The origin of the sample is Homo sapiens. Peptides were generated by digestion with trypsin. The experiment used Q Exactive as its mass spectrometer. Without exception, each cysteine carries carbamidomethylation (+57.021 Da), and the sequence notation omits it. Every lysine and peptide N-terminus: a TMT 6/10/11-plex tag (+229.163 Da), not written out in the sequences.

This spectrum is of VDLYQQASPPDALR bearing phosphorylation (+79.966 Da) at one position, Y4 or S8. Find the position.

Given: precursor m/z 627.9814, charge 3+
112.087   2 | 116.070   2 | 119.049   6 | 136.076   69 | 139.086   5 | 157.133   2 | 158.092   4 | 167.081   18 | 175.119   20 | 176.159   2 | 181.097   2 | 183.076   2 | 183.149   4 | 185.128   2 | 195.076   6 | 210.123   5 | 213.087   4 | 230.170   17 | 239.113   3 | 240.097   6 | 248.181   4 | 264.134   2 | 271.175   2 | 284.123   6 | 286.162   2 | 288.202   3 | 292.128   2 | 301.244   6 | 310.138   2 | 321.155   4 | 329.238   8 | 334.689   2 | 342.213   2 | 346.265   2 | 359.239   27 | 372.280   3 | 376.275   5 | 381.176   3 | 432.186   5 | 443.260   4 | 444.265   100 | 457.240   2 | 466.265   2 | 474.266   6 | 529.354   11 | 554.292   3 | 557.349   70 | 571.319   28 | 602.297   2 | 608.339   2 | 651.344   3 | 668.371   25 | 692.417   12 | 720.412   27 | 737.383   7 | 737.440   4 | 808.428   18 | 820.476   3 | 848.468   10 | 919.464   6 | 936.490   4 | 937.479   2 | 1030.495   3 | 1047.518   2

The modification is placed on S8, which gives VDLYQQAS[Phospho]PPDALR. Ion evidence (b4 at 720.412 and b5 at 848.468) fits S8, not Y4.

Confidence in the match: very high
Peak annotations: 112.09 is Imm-R-NH3; 136.08 is Imm-Y; 157.13 is int(AL-CO); 158.09 is y1-NH3; 175.12 is y1; 185.13 is int(AL); 213.09 is int(PD); 230.17 is whole tag; 264.13 is int(YQ-CO); 271.18 is y2-NH3; 284.12 is int(PDA); 286.16 is y5++; 288.20 is y2; 292.13 is int(YQ); 301.24 is a1; 310.14 is int(PPD); 329.24 is b1; 334.69 is y6++; 342.21 is y3-NH3; 359.24 is y3; 381.18 is int(PPDA); 444.27 is b2; 457.24 is y4-NH3; 474.27 is y4; 529.35 is a3; 554.29 is y5-NH3; 557.35 is b3; 571.32 is y5; 651.34 is y6-NH3; 668.37 is y6; 692.42 is a4; 720.41 is b4; 808.43 is y8-H3PO4; 820.48 is a5; 848.47 is b5; 936.49 is y9-H3PO4